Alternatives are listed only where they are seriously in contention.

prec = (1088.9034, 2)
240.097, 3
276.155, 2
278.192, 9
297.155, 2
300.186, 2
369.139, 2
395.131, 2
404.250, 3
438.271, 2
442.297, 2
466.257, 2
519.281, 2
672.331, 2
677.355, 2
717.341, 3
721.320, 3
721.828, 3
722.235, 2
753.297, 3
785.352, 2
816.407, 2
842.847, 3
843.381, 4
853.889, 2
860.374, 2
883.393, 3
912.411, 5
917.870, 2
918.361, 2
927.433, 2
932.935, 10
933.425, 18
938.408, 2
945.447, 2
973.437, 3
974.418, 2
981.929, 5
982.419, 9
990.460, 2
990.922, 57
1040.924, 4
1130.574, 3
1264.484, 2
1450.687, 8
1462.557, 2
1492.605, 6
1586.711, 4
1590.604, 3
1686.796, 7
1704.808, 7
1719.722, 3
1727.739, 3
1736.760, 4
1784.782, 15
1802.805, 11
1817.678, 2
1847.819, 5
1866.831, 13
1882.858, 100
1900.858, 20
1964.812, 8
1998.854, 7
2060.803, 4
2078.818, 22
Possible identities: {"S[+79.9663]QVS[+79.9663]EEEGKEVES[+79.9663]DKEK": "90%"}
Modified residues: phosphorylation on S1, phosphorylation on S4 and phosphorylation on S13
Formula: C78H132N21O45P3
Calculated monoisotopic mass: 2175.7899 Da
Precursor error: +1.1 ppm
From protein: Protein 4.1 (EPB41, P11171)
Protein positions: 92-108
Taxon: Homo sapiens
Precursor neutral mass: 2175.792 Da
Order taken from the database: S1-V3, S4-S13, E16-K17
Peak identities: 276.155 y2, 297.155 b3-H3PO4, 395.131 b3, 404.250 y3, 519.281 y4, 717.341 y6-H3PO4, 722.235 b6-H3PO4, 816.407 y7-H3PO4, 842.847 y14-H3PO4^2, 945.447 y8-H3PO4, 1130.574 y10-H3PO4

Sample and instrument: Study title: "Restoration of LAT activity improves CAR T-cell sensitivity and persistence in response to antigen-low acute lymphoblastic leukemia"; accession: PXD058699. The biological source of the sample is Homo sapiens. Enzyme: trypsin. Instrument: Q Exactive HF-X. These are deconvoluted peaks, so an ion of higher charge, the precursor included, can appear at its 1+ m/z.